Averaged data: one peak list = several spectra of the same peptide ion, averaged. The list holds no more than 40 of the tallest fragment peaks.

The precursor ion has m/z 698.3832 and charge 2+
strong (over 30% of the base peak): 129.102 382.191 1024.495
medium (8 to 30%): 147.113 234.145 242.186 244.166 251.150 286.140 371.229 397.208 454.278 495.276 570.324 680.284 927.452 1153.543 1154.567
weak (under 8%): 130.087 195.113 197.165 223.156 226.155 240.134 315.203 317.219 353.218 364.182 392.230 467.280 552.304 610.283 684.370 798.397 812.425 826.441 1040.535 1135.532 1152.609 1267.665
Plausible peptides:
1) KLNIDQNPGTAPK [secure, 99%]
Modifications: none | Theoretical neutral mass: 1394.7518 Da | Backbone bonds with an ion: 10 of 12 | Protein: Thioredoxin 1 (trxA, P0AA25) | Position in protein: 58-70 | Residues the ladder does not order: P8-T10
Fragment annotation:
129.10  y1-18
130.09  y1-17
147.11  y1
226.16  y2-18
242.19  b2
244.17  y2
315.20  y3
570.32  y6
684.37  y7
812.43  y8
826.44  b7
927.45  y9
1040.54  y10
1152.61  b11
1267.67  y12

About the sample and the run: The sample is from Escherichia coli. Fragmented by HCD.